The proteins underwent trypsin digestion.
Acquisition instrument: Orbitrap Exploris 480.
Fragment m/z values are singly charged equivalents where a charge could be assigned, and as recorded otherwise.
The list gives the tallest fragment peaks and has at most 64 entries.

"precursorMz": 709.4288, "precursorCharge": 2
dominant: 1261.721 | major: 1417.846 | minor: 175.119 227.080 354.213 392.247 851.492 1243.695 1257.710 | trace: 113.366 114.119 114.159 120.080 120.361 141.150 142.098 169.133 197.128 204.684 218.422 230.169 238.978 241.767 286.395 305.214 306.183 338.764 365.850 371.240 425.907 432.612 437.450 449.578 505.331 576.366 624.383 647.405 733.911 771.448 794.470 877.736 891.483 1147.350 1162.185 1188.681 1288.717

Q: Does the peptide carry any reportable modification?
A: Yes. To be listed: a TMTpro tag on the N-terminus.

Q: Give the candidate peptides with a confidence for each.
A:
1. [TMTpro]-SLAAFGPVPVR | secure, 99%

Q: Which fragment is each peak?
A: 120.08 = immonium F, 175.12 = y1, 305.21 = whole tag, 354.21 = y3-NH3, 371.24 = y3, 392.25 = b1, 505.33 = b2, 576.37 = b3, 624.38 = y6, 647.41 = b4, 771.45 = y7, 794.47 = b5, 851.49 = b6, 1417.85 = precursor